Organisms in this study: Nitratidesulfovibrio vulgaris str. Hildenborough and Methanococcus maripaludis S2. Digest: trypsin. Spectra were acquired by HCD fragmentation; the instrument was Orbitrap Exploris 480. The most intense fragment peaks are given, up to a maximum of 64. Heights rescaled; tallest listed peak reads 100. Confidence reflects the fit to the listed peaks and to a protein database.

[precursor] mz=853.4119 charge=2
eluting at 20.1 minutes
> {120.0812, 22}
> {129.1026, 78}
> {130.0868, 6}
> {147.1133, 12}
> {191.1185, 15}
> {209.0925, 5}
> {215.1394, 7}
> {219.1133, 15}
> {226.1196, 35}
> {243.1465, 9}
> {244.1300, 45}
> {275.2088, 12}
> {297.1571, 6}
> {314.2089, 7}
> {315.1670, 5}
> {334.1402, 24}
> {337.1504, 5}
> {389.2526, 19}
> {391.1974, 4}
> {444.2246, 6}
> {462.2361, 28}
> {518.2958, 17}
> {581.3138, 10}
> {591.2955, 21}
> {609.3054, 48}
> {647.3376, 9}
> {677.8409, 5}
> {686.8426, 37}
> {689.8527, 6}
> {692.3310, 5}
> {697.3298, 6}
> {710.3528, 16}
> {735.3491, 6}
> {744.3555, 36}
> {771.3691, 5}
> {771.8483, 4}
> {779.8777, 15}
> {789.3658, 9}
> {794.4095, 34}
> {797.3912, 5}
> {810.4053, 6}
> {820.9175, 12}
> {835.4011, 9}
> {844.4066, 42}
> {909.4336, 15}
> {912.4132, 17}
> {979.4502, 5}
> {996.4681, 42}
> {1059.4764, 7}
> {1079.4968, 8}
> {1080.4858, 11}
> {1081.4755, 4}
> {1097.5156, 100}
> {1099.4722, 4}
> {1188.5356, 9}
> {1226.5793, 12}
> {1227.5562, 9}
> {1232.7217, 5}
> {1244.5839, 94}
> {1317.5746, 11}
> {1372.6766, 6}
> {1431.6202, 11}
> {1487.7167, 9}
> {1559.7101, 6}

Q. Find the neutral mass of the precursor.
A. 1704.809 Da, i.e. (m/z − 1.00728) × 2.

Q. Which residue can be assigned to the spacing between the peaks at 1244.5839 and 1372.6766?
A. The match is lysine (K): gap 128.0927, residue mass 128.0950.

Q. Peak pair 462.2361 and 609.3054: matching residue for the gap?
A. The difference is 147.0693, which corresponds to phenylalanine (F), residue mass 147.0684.

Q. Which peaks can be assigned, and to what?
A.
147.1133  y(1)
275.2088  y(2)
389.2526  y(3)
518.2958  y(4)
647.3376  y(5)
794.4095  y(6)
909.4336  y(7)
996.4681  y(8)
1097.5156  y(9)
1244.5839  y(10)
1372.6766  y(11)
686.8426  y(11)^2
1487.7167  y(12)
744.3555  y(12)^2
779.8777  y(13)^2
219.1133  b(2)
334.1402  b(3)
462.2361  b(4)
609.3054  b(5)
710.3528  b(6)
797.3912  b(7)
912.4132  b(8)
1059.4764  b(9)
1188.5356  b(10)
1317.5746  b(11)
1431.6202  b(12)
1559.7101  b(13)
129.1026  y(1)-H2O
130.0868  y(1)-NH3
1079.4968  y(9)-H2O
1080.4858  y(9)-NH3
1226.5793  y(10)-H2O
1227.5562  y(10)-NH3
677.8409  y(11)-H2O^2
735.3491  y(12)-H2O^2
771.3691  y(13)-NH3^2
444.2246  b(4)-H2O
591.2955  b(5)-H2O
771.8483  b(13)-NH3^2
191.1185  a(2)
581.3138  a(5)
844.4066  p-H2O^2
243.1465  int NK
244.1300  int DK
315.1670  int ADK
391.1974  int DKF
120.0812  imm. F

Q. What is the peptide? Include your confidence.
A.
1) FADKFTSDFEENKK [99%]

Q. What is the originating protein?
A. Small ribosomal subunit protein eS17 (rps17e, Q6LZP7, Methanococcus maripaludis), residues 20 to 33.

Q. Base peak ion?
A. For m/z 1097.5156, the assignment is y(9): the last 9 residues (TSDFEENKK), charge 1+.

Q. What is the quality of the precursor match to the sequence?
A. Calculated m/z 853.4070 implies an error of +5.7 ppm.

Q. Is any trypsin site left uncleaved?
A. Yes; the enzyme missed 2, after K4 and K13.